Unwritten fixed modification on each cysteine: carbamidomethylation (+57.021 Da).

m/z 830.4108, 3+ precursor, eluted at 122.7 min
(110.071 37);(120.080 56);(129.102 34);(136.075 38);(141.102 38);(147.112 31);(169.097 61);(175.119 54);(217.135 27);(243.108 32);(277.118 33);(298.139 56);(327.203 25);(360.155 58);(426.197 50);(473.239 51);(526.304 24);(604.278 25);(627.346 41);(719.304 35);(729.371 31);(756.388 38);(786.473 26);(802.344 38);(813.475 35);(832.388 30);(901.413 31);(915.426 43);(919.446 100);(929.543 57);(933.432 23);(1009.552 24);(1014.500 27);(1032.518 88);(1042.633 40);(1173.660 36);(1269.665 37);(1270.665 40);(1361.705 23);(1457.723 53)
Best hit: IPFDLMDTVPAEQLYETHLEK
Posterior probability: 99%
PTMs: none
Formula: C113H173N25O36S
Theoretical neutral mass: 2488.2196 Da
Share of listed intensity explained: 66%
Protein match: Rho GTPase-activating protein 35 (Arhgap35, Q91YM2)
Position in protein: 402-422
Fragment annotation: y1 147.11 | y4 526.30 | y5 627.35 | y6 756.39 | y7 919.45 | y12^2 729.37 | b4 473.24 | b7 832.39 | b8 933.43 | b9 1032.52 | b13 1457.72 | y1-18 129.10 | b8-18 915.43 | b9-18 1014.50 | PA-28 internal 141.10 | PA internal 169.10 | PAE internal 298.14 | PFD internal 360.16 | PAEQ internal 426.20 | PFDLM internal 604.28 | PFDLMD internal 719.30 | immonium H 110.07 | immonium F 120.08 | immonium Y 136.08

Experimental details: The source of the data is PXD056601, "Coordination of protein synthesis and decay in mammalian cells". Species: Mus musculus. The digest was prepared with trypsin. The measurements used Orbitrap Exploris 480 as the mass spectrometer and HCD for fragmentation.